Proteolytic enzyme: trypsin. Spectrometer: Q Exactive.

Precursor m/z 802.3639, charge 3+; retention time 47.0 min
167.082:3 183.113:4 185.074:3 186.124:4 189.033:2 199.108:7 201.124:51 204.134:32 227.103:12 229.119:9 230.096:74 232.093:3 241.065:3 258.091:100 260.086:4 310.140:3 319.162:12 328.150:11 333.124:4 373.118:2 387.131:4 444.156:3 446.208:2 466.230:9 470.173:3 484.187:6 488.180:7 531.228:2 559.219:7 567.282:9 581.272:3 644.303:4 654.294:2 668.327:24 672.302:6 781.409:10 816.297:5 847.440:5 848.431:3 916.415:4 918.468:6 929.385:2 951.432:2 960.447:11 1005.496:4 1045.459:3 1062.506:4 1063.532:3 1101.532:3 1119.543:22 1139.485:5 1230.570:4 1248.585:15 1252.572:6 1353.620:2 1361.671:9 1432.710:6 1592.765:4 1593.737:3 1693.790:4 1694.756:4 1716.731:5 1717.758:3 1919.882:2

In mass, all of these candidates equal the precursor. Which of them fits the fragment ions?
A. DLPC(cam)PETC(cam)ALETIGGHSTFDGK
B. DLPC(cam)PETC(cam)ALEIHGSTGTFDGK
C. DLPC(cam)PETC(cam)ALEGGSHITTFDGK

C
Matched b and y ions per candidate: 13 for A, 13 for B and 16 for C.

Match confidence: very strong
Matched peaks: y2-H2O (186.124), internal-PE-CO (199.108), a2 (201.124), y2 (204.134), internal-PE (227.103), b2 (229.119), internal-PC(cam)-CO (230.096), internal-PC(cam) (258.091), internal-PET-H2O (310.140), y3 (319.162), internal-PET (328.150), internal-TC(cam)A (333.124), internal-C(cam)PE (387.131), internal-TC(cam)AL (446.208), y4 (466.230), internal-PC(cam)PE (484.187), internal-C(cam)PET (488.180), internal-PETC(cam)A (559.219), y5 (567.282), y6 (668.327), internal-PETC(cam)AL (672.302), y7 (781.409), y8 (918.468), y18-H2O²⁺ (951.432), y18²⁺ (960.447), y9 (1005.496), y11-H2O (1101.532), y11 (1119.543), b10-H2O (1139.485), y12-H2O (1230.570), y12 (1248.585), y13 (1361.671), y14 (1432.710), y16 (1693.790), y18 (1919.882)